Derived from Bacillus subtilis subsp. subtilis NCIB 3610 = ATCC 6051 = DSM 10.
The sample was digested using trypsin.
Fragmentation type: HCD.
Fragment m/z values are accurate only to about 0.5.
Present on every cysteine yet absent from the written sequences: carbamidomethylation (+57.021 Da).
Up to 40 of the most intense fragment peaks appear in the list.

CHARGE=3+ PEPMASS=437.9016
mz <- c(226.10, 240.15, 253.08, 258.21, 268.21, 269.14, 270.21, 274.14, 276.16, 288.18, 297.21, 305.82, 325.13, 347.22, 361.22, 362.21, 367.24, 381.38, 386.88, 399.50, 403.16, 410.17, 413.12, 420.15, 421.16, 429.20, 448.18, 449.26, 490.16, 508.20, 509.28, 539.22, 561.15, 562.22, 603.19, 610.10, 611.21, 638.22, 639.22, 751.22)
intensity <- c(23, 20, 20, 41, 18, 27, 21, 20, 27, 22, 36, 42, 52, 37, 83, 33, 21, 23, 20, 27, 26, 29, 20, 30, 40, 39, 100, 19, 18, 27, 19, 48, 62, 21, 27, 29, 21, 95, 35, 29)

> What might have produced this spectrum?
AADHSGVILTAEK [99%]

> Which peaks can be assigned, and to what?
240.15 -> b3-H2O | 258.21 -> b3 | 276.16 -> y2 | 347.22 -> y3 | 367.24 -> b8-H2O++ or a4 | 448.18 -> y4 | 449.26 -> y4 13C | 539.22 -> b6 | 561.15 -> y5 | 562.22 -> y5 13C | 638.22 -> b7 | 639.22 -> b7 13C | 751.22 -> b8